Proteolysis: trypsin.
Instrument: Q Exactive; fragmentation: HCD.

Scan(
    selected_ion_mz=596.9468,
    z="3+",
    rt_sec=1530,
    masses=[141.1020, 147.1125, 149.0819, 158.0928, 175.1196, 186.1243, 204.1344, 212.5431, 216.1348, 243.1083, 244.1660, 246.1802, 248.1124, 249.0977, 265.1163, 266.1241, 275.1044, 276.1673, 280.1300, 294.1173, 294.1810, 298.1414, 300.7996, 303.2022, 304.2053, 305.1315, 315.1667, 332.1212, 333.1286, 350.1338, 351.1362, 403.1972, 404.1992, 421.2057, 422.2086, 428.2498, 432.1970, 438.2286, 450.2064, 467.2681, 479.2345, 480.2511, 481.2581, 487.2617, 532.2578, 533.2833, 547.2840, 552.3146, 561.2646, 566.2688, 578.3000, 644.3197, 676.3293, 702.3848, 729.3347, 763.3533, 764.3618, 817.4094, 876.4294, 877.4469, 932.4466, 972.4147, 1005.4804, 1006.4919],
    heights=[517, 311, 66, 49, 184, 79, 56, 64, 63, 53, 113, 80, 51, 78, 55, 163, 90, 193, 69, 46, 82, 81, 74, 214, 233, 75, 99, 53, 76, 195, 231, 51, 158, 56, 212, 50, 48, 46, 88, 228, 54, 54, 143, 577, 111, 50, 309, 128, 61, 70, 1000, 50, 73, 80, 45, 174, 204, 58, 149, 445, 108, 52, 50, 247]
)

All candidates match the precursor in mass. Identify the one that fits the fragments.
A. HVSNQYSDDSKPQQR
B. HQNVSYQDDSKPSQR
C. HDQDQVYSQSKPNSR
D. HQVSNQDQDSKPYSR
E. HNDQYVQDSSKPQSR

Option B, HQNVSYQDDSKPSQR.

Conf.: 99%
Assigned peaks: 175.1196 y1; 487.2617 y4; 702.3848 y6; 817.4094 y7; 932.4466 y8; 266.1241 b2; 479.2345 b4; 566.2688 b5; 729.3347 b6; 972.4147 b8; 158.0928 y1-NH3; 248.1124 b2-H2O; 249.0977 b2-NH3